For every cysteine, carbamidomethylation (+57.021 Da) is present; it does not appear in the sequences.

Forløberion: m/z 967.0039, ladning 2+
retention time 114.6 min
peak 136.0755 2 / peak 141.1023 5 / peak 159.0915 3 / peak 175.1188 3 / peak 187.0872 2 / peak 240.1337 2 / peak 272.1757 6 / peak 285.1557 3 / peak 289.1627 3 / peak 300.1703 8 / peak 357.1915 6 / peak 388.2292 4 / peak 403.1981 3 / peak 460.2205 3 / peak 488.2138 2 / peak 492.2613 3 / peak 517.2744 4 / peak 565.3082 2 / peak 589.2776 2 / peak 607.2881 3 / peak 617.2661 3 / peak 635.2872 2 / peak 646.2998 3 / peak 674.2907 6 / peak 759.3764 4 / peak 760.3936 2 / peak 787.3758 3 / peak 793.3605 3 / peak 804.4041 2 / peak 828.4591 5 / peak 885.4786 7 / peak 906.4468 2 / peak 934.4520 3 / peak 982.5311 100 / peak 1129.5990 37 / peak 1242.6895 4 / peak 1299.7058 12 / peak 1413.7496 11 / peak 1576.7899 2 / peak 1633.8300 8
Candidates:
1. LWGYNGLFPGPTIEVNR	confident
Modifications: none
Theoretical neutral mass: 1931.9894 Da
Mass error: +2.0 ppm
Bond coverage: 13 of 16
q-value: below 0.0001
Protein match: Spore copper-dependent laccase (Outer coat) (BATR1942_00660, A0ABN3Z8T9)
Residues: 48-64
Observed mass: 1931.993 Da
Peak annotations: [(136.0755, "Y immonium"), (159.0915, "W immonium"), (175.1188, "y(1)"), (272.1757, "a(2)"), (285.1557, "internal-NGL"), (289.1627, "y(2)"), (300.1703, "b(2)"), (357.1915, "b(3)"), (388.2292, "y(3)"), (517.2744, "y(4)"), (565.3082, "y(10)^2"), (617.2661, "b(5)-NH3"), (674.2907, "b(6)-NH3"), (787.3758, "b(7)-NH3"), (804.4041, "b(7)"), (828.4591, "y(7)"), (885.4786, "y(8)"), (934.4520, "b(8)-NH3"), (982.5311, "y(9)"), (1129.5990, "y(10)"), (1242.6895, "y(11)"), (1299.7058, "y(12)"), (1413.7496, "y(13)"), (1633.8300, "y(15)")]

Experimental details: The sample analysed here came from Bacillus atrophaeus ATCC 9372. Sample conditions: strain: ATCC 9372; material: spores; extract: SDS-PAGE single band, trypsin digest. Digestion of the proteins employed trypsin. The instrument in this experiment was Q Exactive HF.